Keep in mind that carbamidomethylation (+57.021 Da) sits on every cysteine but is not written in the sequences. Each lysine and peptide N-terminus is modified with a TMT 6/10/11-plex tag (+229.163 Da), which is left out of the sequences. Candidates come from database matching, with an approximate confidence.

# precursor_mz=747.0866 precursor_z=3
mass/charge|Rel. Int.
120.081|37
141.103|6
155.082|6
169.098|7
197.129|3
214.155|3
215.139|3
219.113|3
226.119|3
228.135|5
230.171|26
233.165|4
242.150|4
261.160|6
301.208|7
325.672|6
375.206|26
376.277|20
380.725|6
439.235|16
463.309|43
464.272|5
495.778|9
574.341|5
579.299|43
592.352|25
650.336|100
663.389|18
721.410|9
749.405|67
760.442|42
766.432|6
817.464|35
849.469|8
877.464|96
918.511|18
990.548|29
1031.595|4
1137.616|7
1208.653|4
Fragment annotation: 376.28 -> y_1, 463.31 -> y_2, 592.35 -> y_3, 663.39 -> y_4, 760.44 -> y_5, 380.73 -> y_5²⁺, 817.46 -> y_6, 918.51 -> y_7, 1031.60 -> y_8, 301.21 -> b_1, 464.27 -> b_2, 579.30 -> b_3, 650.34 -> b_4, 749.41 -> b_5, 877.46 -> b_6, 990.55 -> b_7, 1137.62 -> b_8, 1208.65 -> b_9, 574.34 -> y_3-H2O, 721.41 -> a_5, 849.47 -> a_6, 141.10 -> internal-PA-CO, 155.08 -> internal-GP, 169.10 -> internal-PA, 197.13 -> internal-LT-H2O, 214.16 -> internal-QL-CO, 215.14 -> internal-LT, 219.11 -> internal-FA, 226.12 -> internal-GPA, 228.14 -> internal-VQ, 233.17 -> internal-LF-CO, 242.15 -> internal-QL, 261.16 -> internal-LF, 120.08 -> imm F, 230.17 -> tag ion
Likeliest peptide: AYDAVQLFALTGPAESK
P(correct): 99%
Mods: only the fixed ones
Elemental formula: C97[13C]8H165N21[15N]2O30
Theoretical neutral mass: 2238.2302 Da
Explained intensity: 92%
Bonds covered: 16 of 16
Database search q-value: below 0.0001
Protein: Guanine nucleotide-binding protein G(z) subunit alpha (Gnaz, O70443)
Protein positions: 101-117
Neutral mass: 2238.238 Da

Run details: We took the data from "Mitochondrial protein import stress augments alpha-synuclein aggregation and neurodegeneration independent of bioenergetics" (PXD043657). The sample derives from Mus musculus. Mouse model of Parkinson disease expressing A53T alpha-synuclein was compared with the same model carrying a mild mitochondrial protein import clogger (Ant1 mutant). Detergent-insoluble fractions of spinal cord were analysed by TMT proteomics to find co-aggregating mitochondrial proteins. Experimental condition: material: spinal cord, Triton X-100 insoluble fraction; extract: 0.5% Triton X-100 insoluble fraction. Proteins were digested with trypsin. Tandem mass spectra were obtained on Orbitrap Fusion Lumos.